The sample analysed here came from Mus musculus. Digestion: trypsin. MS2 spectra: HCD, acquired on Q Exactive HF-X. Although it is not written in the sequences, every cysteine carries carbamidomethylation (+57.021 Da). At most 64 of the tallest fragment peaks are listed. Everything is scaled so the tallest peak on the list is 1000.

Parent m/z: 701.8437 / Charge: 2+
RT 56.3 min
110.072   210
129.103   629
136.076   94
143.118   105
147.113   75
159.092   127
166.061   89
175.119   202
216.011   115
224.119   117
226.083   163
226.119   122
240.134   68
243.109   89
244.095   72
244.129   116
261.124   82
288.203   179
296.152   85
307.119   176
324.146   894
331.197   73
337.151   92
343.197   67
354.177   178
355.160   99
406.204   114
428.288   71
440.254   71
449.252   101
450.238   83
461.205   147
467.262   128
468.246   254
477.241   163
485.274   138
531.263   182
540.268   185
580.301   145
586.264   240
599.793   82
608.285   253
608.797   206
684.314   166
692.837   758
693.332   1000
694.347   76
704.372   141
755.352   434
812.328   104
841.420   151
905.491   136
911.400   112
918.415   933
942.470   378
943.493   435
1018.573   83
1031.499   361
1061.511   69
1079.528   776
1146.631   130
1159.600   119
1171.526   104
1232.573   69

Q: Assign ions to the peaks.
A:
175.119 → y1
406.204 → y4
477.241 → y5
608.285 → y6
755.352 → y7
918.415 → y8
1031.499 → y9
1159.600 → y10
580.301 → y10++
244.095 → b2
485.274 → b4
226.083 → b2-H2O
354.177 → b3-H2O
355.160 → b3-NH3
467.262 → b4-H2O
468.246 → b4-NH3
692.837 → prec-H2O++
693.332 → prec-NH3++
244.129 → int. DK
136.076 → immonium Y

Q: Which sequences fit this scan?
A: QDKIYFMAGSSR [0.99]

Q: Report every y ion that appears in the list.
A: y1, y4, y5, y6, y7, y8, y9 and y10.

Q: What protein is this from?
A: Endoplasmin (Hsp90b1, P08113), residues 535 to 546.

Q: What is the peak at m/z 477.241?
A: At m/z 477.241: y5, corresponding to the last 5 residues (AGSSR), charge 1+.

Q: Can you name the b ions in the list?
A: b2 and b4.